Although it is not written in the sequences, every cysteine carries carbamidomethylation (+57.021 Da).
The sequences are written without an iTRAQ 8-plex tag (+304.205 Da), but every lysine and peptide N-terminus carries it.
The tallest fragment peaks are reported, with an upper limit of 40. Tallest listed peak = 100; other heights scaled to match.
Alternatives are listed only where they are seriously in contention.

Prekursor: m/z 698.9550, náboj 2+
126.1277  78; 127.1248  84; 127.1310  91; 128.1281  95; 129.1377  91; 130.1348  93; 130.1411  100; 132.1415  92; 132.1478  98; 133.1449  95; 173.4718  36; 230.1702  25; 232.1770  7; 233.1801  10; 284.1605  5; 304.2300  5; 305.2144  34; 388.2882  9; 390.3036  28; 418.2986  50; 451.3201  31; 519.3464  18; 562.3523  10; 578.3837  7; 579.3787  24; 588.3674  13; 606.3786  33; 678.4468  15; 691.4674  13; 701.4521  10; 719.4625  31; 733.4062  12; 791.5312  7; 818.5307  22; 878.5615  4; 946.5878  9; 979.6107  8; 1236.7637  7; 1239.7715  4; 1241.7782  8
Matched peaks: 451.32: y1 | 579.38: y2 | 678.45: y3 | 791.53: y4 | 878.56: y5 | 979.61: y6 | 418.30: b1 | 519.35: b2 | 606.38: b3 | 719.46: b4 | 818.53: b5 | 946.59: b6 | 562.35: y2-NH3 | 588.37: b3-H2O | 701.45: b4-H2O | 390.30: a1 | 578.38: a3 | 691.47: a4 | 305.21: whole tag
Proposed peptide: LTSLVQK
Match confidence: tentative
Also possible: LTSIVQK (tentative)
The sequence fits with Ile and with Leu.
Neutral mass: 1395.895 Da

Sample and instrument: The biological source of the sample is Saccharomyces cerevisiae. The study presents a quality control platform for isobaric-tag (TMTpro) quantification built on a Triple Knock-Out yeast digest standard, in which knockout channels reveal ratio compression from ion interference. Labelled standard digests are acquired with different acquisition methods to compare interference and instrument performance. The digestion used trypsin. The data were collected using HCD fragmentation.